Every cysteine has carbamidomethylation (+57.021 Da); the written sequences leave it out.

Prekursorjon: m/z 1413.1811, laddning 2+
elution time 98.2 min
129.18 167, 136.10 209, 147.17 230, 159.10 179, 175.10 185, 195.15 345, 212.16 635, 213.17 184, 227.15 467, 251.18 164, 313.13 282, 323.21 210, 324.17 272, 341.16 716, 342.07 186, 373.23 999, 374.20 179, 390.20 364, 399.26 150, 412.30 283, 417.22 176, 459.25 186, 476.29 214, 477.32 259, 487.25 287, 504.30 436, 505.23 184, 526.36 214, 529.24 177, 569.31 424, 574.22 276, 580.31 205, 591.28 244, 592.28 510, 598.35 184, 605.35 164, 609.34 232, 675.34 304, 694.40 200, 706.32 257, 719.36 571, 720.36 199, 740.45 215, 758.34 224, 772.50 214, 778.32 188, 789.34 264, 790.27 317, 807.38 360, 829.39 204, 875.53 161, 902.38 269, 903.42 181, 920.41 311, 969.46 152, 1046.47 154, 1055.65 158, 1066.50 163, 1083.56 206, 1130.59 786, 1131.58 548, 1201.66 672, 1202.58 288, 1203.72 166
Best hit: NPEYSDTLYVTELVAPNTVNTMPEK - 99%
Modifications: none
Molecular formula: C124H193N29O44S
Mass error: -0.0 ppm
Intensity explained: 60%
Protein match: Transaldolase (tal, A0QWX9)
Precursor neutral mass: 2824.348 Da
Residues whose order the peaks leave open: N1-P2, Y4-S5, V10-V14, P16-V19, T21-M22, P23-E24
Ions assigned:
147.17 → y1
373.23 → y3
605.35 → y5
719.36 → y6
1130.59 → y10
1201.66 → y11
212.16 → b2
341.16 → b3
591.28 → b5
706.32 → b6
807.38 → b7
920.41 → b8
1083.56 → b9
129.18 → y1-18
195.15 → b2-17
323.21 → b3-18
324.17 → b3-17
574.22 → b5-17
789.34 → b7-18
790.27 → b7-17
902.38 → b8-18
1066.50 → b9-17
313.13 → a3
476.29 → a4
487.25 → b4-17 or y4-17
504.30 → y4 or b4
136.10 → immonium Y
374.20 → y3 iso1
720.36 → y6 iso1
1131.58 → y10 iso1
1202.58 → y11 iso1

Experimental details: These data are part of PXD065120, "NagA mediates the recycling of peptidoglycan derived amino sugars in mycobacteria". This one is from Mycolicibacterium smegmatis. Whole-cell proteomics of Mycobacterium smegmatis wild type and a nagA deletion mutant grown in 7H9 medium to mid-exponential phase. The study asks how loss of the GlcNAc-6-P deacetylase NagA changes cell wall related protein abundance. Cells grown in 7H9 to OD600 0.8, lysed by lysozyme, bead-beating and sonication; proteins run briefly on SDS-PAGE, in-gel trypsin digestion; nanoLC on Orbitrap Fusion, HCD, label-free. The sample: material: whole cells; medium: Middlebrook 7H9; time: mid-exponential phase (OD600 0.8); genotype: wild type. Enzymatic digestion was performed using trypsin. Instrument = Orbitrap Fusion. Low-resolution MS/MS; allow 0.5 m/z on fragment masses.